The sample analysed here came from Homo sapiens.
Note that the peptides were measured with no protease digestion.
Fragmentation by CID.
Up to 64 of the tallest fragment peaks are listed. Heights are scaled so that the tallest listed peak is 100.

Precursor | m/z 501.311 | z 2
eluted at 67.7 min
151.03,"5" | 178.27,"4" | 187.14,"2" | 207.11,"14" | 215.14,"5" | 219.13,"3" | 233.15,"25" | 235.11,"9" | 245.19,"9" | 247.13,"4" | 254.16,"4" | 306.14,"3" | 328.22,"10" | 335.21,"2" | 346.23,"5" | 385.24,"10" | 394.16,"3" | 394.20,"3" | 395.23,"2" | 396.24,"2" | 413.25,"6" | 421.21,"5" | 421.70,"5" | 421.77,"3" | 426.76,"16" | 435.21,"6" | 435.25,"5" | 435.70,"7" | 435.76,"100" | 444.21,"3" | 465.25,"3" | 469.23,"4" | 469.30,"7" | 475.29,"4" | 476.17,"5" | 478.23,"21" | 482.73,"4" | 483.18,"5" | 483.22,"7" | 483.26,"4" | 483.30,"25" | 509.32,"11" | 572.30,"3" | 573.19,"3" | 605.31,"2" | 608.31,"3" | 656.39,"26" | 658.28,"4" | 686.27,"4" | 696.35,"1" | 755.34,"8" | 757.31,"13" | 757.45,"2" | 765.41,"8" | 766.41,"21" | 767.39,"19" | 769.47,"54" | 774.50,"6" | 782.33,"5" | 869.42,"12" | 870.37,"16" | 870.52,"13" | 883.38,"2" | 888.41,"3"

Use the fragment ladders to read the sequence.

The precursor m/z of 501.311 at charge 2+ translates to a neutral mass of 1000.607 Da.

b series | from N-terminus | start H+ (1.007):
b2 254.16: +253.15 = a gap that may be P + R (this step gives no order)
b4 396.24: +142.08 = a mass that would fit A + A
b5 509.32: +113.08 = L/I
b6 656.39: +147.07 = F
b7 769.47: +113.08 = L/I
b8 870.52: +101.05 = T
The gap from the last b ion to the whole peptide (MH+, less water) is 113.08, which corresponds to L/I

So far the sequence reads [253.15][142.08]LFLTL, with masses in place of the unread parts. Mass does not tell L from I, so L stands for either.

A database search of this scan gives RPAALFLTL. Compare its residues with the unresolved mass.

RP weighs 253.154, for the gap of 253.15.
AA weighs 142.074, for the gap of 142.08.
Its calculated mass is 1000.607 Da, and the precursor gives 1000.607.

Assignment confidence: near certain
Assigned peaks: 215.14 (y2-H2O) | 233.15 (y2) | 254.16 (b2) | 328.22 (y3-H2O) | 346.23 (y3) | 385.24 (b7(2+)) | 396.24 (b4) | 426.76 (b8-H2O(2+)) | 435.76 (b8(2+)) | 475.29 (y4-H2O) | 509.32 (b5) | 656.39 (b6) | 769.47 (b7) | 870.52 (b8)